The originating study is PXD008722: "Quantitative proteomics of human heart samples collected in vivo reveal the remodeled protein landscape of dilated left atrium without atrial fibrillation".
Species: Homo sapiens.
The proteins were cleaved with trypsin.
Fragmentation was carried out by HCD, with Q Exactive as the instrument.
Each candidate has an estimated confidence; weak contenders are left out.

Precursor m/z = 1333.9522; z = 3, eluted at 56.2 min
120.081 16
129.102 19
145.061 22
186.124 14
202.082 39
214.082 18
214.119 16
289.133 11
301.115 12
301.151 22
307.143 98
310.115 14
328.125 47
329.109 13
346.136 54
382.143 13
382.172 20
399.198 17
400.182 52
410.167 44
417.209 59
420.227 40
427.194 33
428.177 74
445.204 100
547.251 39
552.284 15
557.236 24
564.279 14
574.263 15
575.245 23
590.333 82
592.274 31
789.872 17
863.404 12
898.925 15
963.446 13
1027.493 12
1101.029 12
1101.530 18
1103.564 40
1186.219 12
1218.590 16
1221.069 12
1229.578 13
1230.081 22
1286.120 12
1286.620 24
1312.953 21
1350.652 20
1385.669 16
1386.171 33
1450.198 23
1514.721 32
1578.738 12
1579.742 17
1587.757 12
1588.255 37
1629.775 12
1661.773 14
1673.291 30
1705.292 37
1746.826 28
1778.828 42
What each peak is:
| m/z | ion |
|---|---|
| 307.143 | y2 |
| 420.227 | y3 |
| 590.333 | y5 |
| 1103.564 | y9 |
| 552.284 | y9(2+) |
| 1218.590 | y10 |
| 1578.738 | y13 |
| 789.872 | y13(2+) |
| 863.404 | y14(2+) |
| 898.925 | y15(2+) |
| 963.446 | y16(2+) |
| 1027.493 | y17(2+) |
| 1101.029 | y18(2+) |
| 1229.578 | y20(2+) |
| 1286.120 | y21(2+) |
| 1385.669 | y23(2+) |
| 1587.757 | y26(2+) |
| 145.061 | b2 |
| 346.136 | b4 |
| 445.204 | b5 |
| 592.274 | b6 |
| 129.102 | y1-H2O |
| 289.133 | y2-H2O |
| 1778.828 | y15-H2O |
| 1221.069 | y20-NH3(2+) |
| 214.082 | b3-H2O |
| 328.125 | b4-H2O |
| 329.109 | b4-NH3 |
| 427.194 | b5-H2O |
| 428.177 | b5-NH3 |
| 574.263 | b6-H2O |
| 575.245 | b6-NH3 |
| 417.209 | a5 |
| 564.279 | a6 |
| 186.124 | int(NV-CO) |
| 202.082 | int(SN) |
| 214.119 | int(NV) |
| 301.151 | int(SNV) |
| 382.143 | int(FSM[+15.9949]) |
| 120.081 | immonium F |
| 1101.530 | y18(2+) M+1 |
| 1230.081 | y20(2+) M+1 |
| 1286.620 | y21(2+) M+1 |
| 1386.171 | y23(2+) M+1 |
| 1579.742 | y13 M+1 |
| 1588.255 | y26(2+) M+1 |
Best hit: GSSNVFSM[+15.9949]FEQAQIQEFKEAFSC[+57.0215]IDQNRDGIIC[+57.0215]K (0.99)
Modifications: oxidation on M8, carbamidomethylation on C23 and carbamidomethylation on C33; Calculated monoisotopic mass: 3998.8237 Da; Explained intensity: 74%; Cleavages seen: 19 of 33; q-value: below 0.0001; Source protein: Myosin regulatory light chain 2, atrial isoform (MYL7, Q01449); Residues: 21-54; Taxon: Homo sapiens; Measured neutral mass: 3998.835 Da; Stretches of unproven order: G1-S2, S3-N4, S7-M8, F9-Q11, A12-Q13, Q15-E16, S22-I24, Q26-D29, G30-I31, C33-K34